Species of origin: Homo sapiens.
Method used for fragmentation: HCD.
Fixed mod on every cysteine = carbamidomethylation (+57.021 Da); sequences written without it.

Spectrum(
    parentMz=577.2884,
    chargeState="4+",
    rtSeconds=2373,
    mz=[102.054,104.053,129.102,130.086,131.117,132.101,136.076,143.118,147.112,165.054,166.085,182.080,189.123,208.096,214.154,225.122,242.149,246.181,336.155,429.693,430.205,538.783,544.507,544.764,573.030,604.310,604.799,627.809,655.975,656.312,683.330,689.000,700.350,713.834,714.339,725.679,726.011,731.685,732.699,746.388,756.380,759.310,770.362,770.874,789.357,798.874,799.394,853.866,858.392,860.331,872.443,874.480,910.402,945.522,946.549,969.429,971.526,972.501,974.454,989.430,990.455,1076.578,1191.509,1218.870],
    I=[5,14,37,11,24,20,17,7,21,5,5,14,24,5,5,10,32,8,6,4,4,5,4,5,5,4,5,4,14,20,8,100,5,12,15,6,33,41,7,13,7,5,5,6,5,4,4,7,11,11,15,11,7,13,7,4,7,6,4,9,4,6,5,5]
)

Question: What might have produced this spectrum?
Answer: LQVSRQEEEMMAKEEELVK
ID confidence: near certain, 99%
Could also be: nothing close

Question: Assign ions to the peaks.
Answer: immonium E at 102.054, immonium M at 104.053, y(1)-H2O at 129.102, y(1)-NH3 at 130.086, y(1) at 147.112, a(2) at 214.154, b(2)-NH3 at 225.122, b(2) at 242.149, y(2) at 246.181, y(9)++ at 538.783, precursor-NH3++++ at 573.030, y(10)++ at 604.310, y(16)+++ at 655.975, y(16)+++ 13C at 656.312, y(17)+++ at 689.000, y(18)+++ at 731.685, y(6) at 746.388, y(13)-NH3++ at 789.357, y(7) at 874.480, y(8) at 945.522, b(16)++ at 974.454, y(9) at 1076.578

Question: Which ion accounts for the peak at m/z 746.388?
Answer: m/z 746.388, ion y(6), the last 6 residues (EEELVK), charge 1+.

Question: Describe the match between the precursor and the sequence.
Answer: The mass error is -2.1 ppm, as the calculated m/z is 577.2896.

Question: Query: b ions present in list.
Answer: b2 and b16.

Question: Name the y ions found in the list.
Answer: y1, y2, y6, y7, y8, y9, y10, y16, y17 and y18.